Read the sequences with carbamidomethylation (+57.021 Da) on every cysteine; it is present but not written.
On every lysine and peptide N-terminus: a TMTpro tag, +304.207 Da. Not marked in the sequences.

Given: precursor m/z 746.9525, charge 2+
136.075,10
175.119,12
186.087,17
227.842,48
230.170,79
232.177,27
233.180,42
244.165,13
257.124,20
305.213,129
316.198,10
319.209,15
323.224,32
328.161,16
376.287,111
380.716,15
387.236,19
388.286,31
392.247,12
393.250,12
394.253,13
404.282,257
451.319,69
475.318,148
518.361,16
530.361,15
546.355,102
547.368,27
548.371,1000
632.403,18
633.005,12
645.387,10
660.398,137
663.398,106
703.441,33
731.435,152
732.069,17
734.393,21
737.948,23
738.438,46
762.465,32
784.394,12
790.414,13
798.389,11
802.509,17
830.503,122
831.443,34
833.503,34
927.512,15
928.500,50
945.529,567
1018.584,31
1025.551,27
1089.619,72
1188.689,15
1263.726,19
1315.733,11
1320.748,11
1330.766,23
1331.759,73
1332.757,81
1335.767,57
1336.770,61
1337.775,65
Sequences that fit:
1) VAANAVDPK - firm, 99%
Modified residues: only the fixed ones
Precursor mass error: -0.1 ppm
Intensity explained: 78%
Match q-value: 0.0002
Protein match: Cdc42-interacting protein 4 (TRIP10, Q15642)
Residues: 254-262
Measured neutral mass: 1491.890 Da
Marked peaks: y1 +K = 451.319 | y2 +P = 548.371 | y3 +D = 663.398 | y4 +V = 762.465 | y5 +A = 833.503 | y7 +AN = 1018.584 | y8 +A = 1089.619 | b1 +V = 404.282 | b2 +A = 475.318 | b3 +A = 546.355 | b4 +N = 660.398 | b5 +A = 731.435 | b6 +V = 830.503 | b7 +D = 945.529 | y2-H2O = 530.361 | y3-H2O = 645.387 | b7-H2O = 927.512 | b7-NH3 = 928.500 | b8-NH3 = 1025.551 | a1 = 376.287 | a3 = 518.361 | a4 = 632.403 | a5 = 703.441 | a6 = 802.509 | parent-H2O^2 = 737.948 | parent-NH3^2 = 738.438 | int(AN) = 186.087 | int(AAN) = 257.124 | int(AANA) = 328.161 | cleaved tag = 305.213

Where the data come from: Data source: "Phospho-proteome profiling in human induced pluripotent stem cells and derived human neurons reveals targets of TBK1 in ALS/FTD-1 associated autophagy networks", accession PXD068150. The sample comes from Homo sapiens. Sample details: method: TMTpro 18-plex, Orbitrap HCD MS2. Enzyme used for proteolysis: trypsin. The peptide ions were fragmented by HCD.